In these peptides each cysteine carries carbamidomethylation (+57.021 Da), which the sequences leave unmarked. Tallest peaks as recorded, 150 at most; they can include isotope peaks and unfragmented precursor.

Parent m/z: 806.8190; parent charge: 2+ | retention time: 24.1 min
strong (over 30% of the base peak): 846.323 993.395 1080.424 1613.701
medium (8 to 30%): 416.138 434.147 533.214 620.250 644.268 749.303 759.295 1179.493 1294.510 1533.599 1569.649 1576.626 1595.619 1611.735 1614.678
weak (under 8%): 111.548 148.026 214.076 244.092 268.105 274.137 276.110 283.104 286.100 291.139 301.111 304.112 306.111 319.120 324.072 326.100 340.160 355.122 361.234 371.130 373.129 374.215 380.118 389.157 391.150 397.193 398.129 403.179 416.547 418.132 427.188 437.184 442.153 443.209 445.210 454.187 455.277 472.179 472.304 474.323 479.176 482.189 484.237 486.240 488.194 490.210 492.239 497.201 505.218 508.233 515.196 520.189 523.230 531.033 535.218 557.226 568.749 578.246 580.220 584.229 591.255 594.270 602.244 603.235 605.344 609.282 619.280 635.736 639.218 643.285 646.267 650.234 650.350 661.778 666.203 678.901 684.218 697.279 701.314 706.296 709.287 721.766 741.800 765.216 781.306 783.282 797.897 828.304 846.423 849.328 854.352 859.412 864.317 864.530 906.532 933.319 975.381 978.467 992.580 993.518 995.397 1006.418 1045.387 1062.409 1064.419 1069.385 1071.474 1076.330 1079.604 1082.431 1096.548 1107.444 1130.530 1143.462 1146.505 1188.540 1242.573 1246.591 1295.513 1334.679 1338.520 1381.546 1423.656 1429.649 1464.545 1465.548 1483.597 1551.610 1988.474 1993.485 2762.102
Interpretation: [Carbamyl]-STSDVSFSDCSSYK
Match probability: 90%
Other possibilities: none found
Elemental formula: C65H97N17O29S; Precursor mass error: -7.7 ppm; Intensity explained: 58%; Cleavages seen: 10 of 13; Observed mass: 1611.623 Da; Stretches of unproven order: S11-K14
What each peak is: y4 = 484.24 | y5 = 644.27 | y6 = 759.30 | y7 = 846.32 | y8 = 993.40 | y8++ = 497.20 | y9 = 1080.42 | y10 = 1179.49 | y11 = 1294.51 | y12 = 1381.55 | y13++ = 741.80 | b3 = 319.12 | b4 = 434.15 | b5 = 533.21 | b6 = 620.25 | b8 = 854.35 | y7-H2O = 828.30 | y8-H2O = 975.38 | y8-H2O++ = 488.19 | y9-H2O = 1062.41 | b3-H2O = 301.11 | b4-H2O = 416.14 | b5-H2O = 515.20 | b6-H2O = 602.24 | b7-H2O = 749.30 | a5 = 505.22 | internal-TSD-H2O = 286.10 | internal-TSD = 304.11 | internal-TSDV = 403.18 | y11 isotope = 1295.51

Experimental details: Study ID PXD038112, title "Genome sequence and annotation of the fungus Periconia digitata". The biological source of the sample is Periconia digitata. Recorded for this sample: strain: Y3 (CNCM I-4278); material: mycelium. Proteolytic enzyme: trypsin. Instrument: timsTOF Pro.